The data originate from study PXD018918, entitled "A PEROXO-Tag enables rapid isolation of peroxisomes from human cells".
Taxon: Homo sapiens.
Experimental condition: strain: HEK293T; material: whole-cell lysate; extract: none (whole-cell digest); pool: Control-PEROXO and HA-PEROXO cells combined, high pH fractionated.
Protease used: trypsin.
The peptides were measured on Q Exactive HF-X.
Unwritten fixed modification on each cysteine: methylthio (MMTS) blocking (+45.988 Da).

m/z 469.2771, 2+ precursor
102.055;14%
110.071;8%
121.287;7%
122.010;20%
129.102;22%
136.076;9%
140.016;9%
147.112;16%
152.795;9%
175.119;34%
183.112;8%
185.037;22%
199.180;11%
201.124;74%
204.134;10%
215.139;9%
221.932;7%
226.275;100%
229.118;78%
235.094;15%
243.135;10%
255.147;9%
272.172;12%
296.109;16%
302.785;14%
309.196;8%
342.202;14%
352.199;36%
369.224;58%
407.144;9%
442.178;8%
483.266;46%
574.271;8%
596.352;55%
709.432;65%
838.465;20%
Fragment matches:
- 175.119: y1
- 272.172: y2
- 369.224: y3
- 483.266: y4
- 596.352: y5
- 709.432: y6
- 229.118: b2
- 342.202: b3
- 255.147: y2-NH3
- 352.199: y3-NH3
- 201.124: a2
- 215.139: int. EI-CO
- 243.135: int. EI
- 102.055: imm(E)
Candidates:
#1 VEILNPPR, 0.98
Elemental formula: C42H72N12O12
Matched intensity: 59%
Cleavages seen: 6 of 7
Organism: Homo sapiens
Measured neutral mass: 936.540 Da
Stretches of unproven order: V1-E2